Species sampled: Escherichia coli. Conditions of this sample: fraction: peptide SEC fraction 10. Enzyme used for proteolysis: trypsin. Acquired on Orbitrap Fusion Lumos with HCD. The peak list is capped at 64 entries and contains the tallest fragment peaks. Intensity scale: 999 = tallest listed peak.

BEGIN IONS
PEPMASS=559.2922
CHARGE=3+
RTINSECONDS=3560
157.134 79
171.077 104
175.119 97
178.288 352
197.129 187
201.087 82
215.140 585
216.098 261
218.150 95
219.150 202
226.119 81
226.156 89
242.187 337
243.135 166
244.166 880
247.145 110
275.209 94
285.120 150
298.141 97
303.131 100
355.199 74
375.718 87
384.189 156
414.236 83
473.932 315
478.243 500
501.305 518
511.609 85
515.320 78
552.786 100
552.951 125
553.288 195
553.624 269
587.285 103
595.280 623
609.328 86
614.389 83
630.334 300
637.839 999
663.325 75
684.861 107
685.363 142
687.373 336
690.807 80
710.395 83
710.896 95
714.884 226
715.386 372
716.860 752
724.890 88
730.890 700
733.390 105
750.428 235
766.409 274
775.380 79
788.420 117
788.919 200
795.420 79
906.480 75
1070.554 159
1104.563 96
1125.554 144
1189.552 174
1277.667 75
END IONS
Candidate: no peptide assigned
Precursor neutral mass: 1674.855 Da